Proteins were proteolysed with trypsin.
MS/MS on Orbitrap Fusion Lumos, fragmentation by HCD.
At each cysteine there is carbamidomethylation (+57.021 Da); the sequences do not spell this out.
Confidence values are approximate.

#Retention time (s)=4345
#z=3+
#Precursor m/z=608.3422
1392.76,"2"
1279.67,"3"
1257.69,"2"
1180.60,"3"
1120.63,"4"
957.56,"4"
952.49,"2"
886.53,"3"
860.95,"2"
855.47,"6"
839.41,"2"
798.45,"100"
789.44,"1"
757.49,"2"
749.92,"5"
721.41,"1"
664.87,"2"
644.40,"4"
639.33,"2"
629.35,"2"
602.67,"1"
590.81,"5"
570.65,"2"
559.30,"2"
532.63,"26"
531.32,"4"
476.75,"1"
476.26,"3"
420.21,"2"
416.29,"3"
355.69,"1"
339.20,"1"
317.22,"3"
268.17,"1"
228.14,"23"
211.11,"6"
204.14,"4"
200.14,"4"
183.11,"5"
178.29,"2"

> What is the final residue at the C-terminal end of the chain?
K, that is, lysine.

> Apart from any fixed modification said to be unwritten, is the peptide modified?
Negative.

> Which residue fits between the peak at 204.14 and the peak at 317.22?
Measured gap 113.08 versus residue mass 113.08: a match to leucine or isoleucine (L/I).

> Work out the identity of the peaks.
a2 at 200.14, y2 at 204.14, b2-17 at 211.11, b2 at 228.14, internal-PGL at 268.17, y3 at 317.22, internal-PGLA at 339.20, y4 at 416.29, internal-PGLAH at 476.26, y5 at 531.32, y15^3 at 532.63, y16^3 at 570.65, precursor-17^3 at 602.67, y11^2 at 629.35, internal-PGLAHY at 639.33, y6 at 644.40, y12^2 at 664.87, y13^2 at 721.41, y14^2 at 749.92, y7 at 757.49, y15-18^2 at 789.44, y15^2 at 798.45, y16^2 at 855.47, y8 at 886.53, y9 at 957.56, y10 at 1120.63, y11 at 1257.69

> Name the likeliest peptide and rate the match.
INPGLAHYAEIIDVLGK (prob. 0.99)